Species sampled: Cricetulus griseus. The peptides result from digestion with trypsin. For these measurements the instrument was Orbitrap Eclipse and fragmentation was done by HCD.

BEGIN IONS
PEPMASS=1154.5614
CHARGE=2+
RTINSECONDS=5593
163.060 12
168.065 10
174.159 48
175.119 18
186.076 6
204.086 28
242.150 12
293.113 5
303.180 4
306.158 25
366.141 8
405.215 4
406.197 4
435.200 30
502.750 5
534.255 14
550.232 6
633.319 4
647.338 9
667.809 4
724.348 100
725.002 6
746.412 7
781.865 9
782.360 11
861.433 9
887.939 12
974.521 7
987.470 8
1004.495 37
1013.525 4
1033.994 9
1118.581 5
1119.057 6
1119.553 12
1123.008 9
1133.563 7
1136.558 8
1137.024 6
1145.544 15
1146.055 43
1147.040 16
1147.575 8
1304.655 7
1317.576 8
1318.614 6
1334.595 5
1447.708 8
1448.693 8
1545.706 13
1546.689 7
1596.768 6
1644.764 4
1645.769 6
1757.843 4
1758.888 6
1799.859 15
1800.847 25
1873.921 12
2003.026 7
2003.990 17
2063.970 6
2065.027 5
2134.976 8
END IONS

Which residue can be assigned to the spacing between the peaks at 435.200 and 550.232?
The spacing comes out at 115.032. That corresponds to aspartate (D), residue mass 115.027.

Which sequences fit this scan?
IQYELVDISQDNALRDEMR
Certainty: 99%

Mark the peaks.
y1 at 175.119 | b2 at 242.150 | int(YE) at 293.113 | y2 at 306.158 | b3 at 405.215 | int(YEL) at 406.197 | y3 at 435.200 | b4 at 534.255 | y4 at 550.232 | b5 at 647.338 | y11++ at 667.809 | y12++ at 724.348 | b6 at 746.412 | y13++ at 781.865 | y13++ iso1 at 782.360 | b7 at 861.433 | y15++ at 887.939 | b8 at 974.521 | y8-NH3 at 987.470 | y8 at 1004.495 | y17++ at 1033.994 | p-H2O++ at 1145.544 | p-NH3++ at 1146.055 | b11 at 1304.655 | y11-NH3 at 1317.576 | y11 at 1334.595 | y12 at 1447.708 | y13-NH3 at 1545.706 | y14-NH3 at 1644.764 | y14-NH3 iso1 at 1645.769 | y15-NH3 at 1757.843 | b15 at 1758.888 | b16 at 1873.921

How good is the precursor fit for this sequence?
Using the theoretical m/z of 1154.5655, one obtains an error of -3.6 ppm.

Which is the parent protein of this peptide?
SH3 domain-binding glutamic acid-rich-like protein (Sh3bgrl3, G3I3D5), residues 33 to 51.

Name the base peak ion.
The ion y12++ accounts for m/z 724.348: the last 12 residues (ISQDNALRDEMR), charge 2+.

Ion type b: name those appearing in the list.
b2, b3, b4, b5, b6, b7, b8, b11, b15 and b16.